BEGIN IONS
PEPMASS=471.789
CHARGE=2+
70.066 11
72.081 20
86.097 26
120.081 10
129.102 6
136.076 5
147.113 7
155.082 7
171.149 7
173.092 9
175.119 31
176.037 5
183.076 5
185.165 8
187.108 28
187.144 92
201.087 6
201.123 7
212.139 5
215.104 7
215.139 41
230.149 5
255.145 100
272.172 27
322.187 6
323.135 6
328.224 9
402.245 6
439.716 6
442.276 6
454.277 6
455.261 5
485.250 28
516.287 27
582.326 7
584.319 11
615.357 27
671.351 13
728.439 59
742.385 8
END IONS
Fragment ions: 175.119 -> y1 +R, 402.245 -> y4 +GAV, 516.287 -> y5 +N, 615.357 -> y6 +V, 728.439 -> y7 +L, 215.139 -> b2 +TI, 328.224 -> b3 +L, 187.144 -> a2, 72.081 -> immonium V, 86.097 -> immonium L/I
Candidate peptides:
1) TILVNGAVR 98%
Chemical formula: C41H75N13O12
Intensity explained: 48%
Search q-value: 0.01
Order taken from the database: T1-I2, G6-V8

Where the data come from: In terms of species, the sample is from Arabidopsis thaliana. Sample details: strain: Col-0; material: root; treatment: biotin 150 µM, 1 h; extract: streptavidin pull-down of biotinylated proteins. Digestion: trypsin. The data come from Q Exactive HF. Charge deconvolution was applied to those fragments whose charge was readable.